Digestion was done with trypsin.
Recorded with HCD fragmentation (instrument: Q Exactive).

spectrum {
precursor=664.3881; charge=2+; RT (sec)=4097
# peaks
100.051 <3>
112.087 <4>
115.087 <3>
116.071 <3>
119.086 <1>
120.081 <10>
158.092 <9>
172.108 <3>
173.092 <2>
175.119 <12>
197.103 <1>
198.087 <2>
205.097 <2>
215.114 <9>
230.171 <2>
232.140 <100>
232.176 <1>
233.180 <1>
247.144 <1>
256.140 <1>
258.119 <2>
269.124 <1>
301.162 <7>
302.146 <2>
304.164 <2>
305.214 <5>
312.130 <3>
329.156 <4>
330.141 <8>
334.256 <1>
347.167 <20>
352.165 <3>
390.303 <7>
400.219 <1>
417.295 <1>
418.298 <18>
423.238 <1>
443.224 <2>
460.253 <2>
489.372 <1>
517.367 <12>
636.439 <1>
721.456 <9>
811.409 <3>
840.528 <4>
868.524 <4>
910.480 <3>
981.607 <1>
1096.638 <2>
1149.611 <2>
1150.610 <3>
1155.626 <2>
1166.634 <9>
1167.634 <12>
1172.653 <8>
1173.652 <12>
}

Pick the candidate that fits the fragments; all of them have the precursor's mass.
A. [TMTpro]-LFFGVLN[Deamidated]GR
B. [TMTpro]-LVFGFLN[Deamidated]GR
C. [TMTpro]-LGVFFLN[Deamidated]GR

[TMTpro]-LVFGFLN[Deamidated]GR (B). Count of matched b and y ions: 9 for A, 13 for B and 11 for C.

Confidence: very high, 99%
Fragment matches: {"175.119": "y_1", "232.140": "y_2", "347.167": "y_3", "460.253": "y_4", "304.164": "y_5²⁺", "811.409": "y_7", "910.480": "y_8", "418.298": "b_1", "517.367": "b_2", "721.456": "b_4", "868.524": "b_5", "981.607": "b_6", "1096.638": "b_7", "158.092": "y_1-NH3", "215.114": "y_2-NH3", "329.156": "y_3-H2O", "330.141": "y_3-NH3", "443.224": "y_4-NH3", "390.303": "a_1", "489.372": "a_2", "636.439": "a_3", "840.528": "a_5", "205.097": "int(FG)", "247.144": "int(VF)", "352.165": "int(FGF)", "112.087": "R-NH3 immonium", "120.081": "F immonium", "305.214": "intact tag"}